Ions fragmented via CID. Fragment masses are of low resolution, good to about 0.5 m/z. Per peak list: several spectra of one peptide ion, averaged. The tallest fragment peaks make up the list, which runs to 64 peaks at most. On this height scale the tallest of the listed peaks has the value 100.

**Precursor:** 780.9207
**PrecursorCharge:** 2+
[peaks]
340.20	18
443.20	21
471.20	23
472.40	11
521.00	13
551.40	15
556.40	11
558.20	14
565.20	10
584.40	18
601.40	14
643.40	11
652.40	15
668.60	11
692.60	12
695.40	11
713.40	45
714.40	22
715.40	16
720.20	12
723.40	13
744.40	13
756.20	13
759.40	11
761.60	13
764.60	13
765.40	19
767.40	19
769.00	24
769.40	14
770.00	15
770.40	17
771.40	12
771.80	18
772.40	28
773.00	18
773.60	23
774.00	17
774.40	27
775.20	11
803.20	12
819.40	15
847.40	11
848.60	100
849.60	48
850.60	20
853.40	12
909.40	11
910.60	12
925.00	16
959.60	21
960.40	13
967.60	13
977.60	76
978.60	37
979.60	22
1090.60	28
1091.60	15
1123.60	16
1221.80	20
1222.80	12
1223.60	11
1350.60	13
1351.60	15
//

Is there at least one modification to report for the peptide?
No, none to report.

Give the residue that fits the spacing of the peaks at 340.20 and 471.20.
The difference is 131.00, which corresponds to methionine (M), residue mass 131.04.

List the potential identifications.
#1 PLEMIEPVTLQYK (secure, 99%)

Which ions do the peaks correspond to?
y4 (551.40), y5 +T (652.40), y7 +PV (848.60), y8 +E (977.60), y9 +I (1090.60), y10 +M (1221.80), y11 +E (1350.60), b3 +PLE (340.20), b4 +M (471.20), b5 +I (584.40), b6 +E (713.40), b10 (1123.60), y8-H2O (959.60), b6-H2O (695.40), a4 (443.20), a5 (556.40), b6 iso1 (714.40), y7 iso1 (849.60), y8-H2O iso1 (960.40), y8 iso1 (978.60), y9 iso1 (1091.60), y10 iso1 (1222.80)

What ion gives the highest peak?
m/z 848.60 is labelled y7, which refers to the last 7 residues (PVTLQYK), charge 1+.